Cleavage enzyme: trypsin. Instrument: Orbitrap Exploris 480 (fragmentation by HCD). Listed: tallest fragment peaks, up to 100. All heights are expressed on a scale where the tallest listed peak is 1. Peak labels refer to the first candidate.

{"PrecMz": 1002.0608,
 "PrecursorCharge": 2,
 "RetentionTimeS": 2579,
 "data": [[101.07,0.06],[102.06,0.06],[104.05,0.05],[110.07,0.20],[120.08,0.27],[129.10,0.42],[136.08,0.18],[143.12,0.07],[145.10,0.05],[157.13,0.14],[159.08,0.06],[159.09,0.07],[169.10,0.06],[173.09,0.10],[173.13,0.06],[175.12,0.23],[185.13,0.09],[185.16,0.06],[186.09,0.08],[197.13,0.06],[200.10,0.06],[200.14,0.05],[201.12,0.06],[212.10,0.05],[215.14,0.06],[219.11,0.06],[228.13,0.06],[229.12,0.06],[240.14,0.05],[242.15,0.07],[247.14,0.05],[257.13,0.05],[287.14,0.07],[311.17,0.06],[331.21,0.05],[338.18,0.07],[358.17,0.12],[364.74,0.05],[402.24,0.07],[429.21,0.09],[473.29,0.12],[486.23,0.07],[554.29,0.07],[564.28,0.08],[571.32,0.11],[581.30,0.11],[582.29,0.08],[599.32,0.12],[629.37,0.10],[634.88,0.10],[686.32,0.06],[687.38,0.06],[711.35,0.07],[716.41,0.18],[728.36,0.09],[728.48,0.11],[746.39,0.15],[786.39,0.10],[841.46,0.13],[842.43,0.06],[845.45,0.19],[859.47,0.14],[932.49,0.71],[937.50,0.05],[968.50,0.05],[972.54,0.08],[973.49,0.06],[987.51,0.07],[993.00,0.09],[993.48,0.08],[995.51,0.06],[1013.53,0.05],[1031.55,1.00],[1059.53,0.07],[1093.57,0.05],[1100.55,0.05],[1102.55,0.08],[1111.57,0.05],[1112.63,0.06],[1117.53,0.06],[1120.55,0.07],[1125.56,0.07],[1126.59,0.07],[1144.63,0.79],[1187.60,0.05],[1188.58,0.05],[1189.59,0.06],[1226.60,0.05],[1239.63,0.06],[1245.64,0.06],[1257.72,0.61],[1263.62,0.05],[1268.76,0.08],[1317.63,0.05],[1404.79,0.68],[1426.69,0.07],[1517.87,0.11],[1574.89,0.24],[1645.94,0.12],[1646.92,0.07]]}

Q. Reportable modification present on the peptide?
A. No, none.

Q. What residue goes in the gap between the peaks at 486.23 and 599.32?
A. Between the peaks lies a gap of 113.09, matching leucine or isoleucine (L/I), for which the residue mass is 113.08.

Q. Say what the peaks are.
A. y1 +R at 175.12, y3 +GV at 331.21, y4 +A at 402.24, y5 +A at 473.29, y7 +GV at 629.37, y8 +S at 716.41, y9 +E at 845.45, y10 +S at 932.49, y11 +V at 1031.55, y12 +I at 1144.63, y13 +L at 1257.72, y14 +F at 1404.79, y15 +L at 1517.87, y16 +G at 1574.89, y17 +A at 1645.94, b2 +AT at 173.09, b4 +GQ at 358.17, b5 +A at 429.21, b6 +G at 486.23, b7 +L at 599.32, b8 +F at 746.39, b9 +L at 859.47, y11-H2O at 1013.53, b3-H2O at 212.10, b7-H2O at 581.30, b7-NH3 at 582.29, b9-H2O at 841.46, b9-NH3 at 842.43, a2 at 145.10, int TG at 159.08, int GQ at 186.09, int QA at 200.10, int GVA at 228.13, int AGL at 242.15, int GQA at 257.13, int TGQ at 287.14, imm Q at 101.07, imm E at 102.06, imm F at 120.08

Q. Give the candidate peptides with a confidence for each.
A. ATGQAGLFLIVSESGVAAGVR [99%]

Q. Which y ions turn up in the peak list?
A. y1, y3, y4, y5, y7, y8, y9, y10, y11, y12, y13, y14, y15, y16 and y17.

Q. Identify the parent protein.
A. Alanine--tRNA ligase (alaS, P61700, Nitratidesulfovibrio vulgaris), residues 679 to 699.

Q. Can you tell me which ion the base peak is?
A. It is y11 at m/z 1031.55: the last 11 residues (VSESGVAAGVR), charge 1+.